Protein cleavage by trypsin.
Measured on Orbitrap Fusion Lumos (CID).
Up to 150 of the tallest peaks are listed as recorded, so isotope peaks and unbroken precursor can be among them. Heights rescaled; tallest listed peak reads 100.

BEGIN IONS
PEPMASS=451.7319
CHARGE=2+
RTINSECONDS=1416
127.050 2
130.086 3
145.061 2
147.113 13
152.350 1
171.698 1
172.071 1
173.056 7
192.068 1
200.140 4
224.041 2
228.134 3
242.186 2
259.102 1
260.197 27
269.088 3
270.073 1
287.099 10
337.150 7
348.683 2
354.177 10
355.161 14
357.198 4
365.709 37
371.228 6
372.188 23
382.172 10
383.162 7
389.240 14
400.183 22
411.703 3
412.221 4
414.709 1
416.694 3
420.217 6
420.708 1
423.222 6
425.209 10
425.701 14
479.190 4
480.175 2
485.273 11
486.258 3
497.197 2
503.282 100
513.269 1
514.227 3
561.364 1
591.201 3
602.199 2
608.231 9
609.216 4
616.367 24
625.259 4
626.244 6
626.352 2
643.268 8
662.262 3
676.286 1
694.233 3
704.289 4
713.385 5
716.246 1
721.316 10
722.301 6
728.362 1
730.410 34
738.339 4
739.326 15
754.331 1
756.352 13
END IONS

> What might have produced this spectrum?
GDNINEIK [near certain, 99%]

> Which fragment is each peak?
503.28 (y4), 365.71 (y6^2), 730.41 (y6), 260.20 (y2), 616.37 (y5), 372.19 (a4), 400.18 (b4), 739.33 (b7-NH3), 389.24 (y3), 147.11 (y1), 756.35 (b7), 485.27 (y4-H2O), 382.17 (b4-H2O), 287.10 (b3), 643.27 (b6), 173.06 (b2), 423.22 (y7^2), 371.23 (y3-H2O), 626.24 (b6-NH3), 713.39 (y6-NH3), 738.34 (b7-H2O), 200.14 (int(NI-CO)), 357.20 (y6-NH3^2), 625.26 (b6-H2O), 514.23 (b5), 130.09 (y1-NH3), 269.09 (b3-H2O), 228.13 (int(NI)), 486.26 (y4-NH3), 497.20 (b5-NH3), 242.19 (y2-H2O), 145.06 (a2), 414.71 (y7-NH3^2), 259.10 (a3), 270.07 (b3-NH3), 728.36 (a7)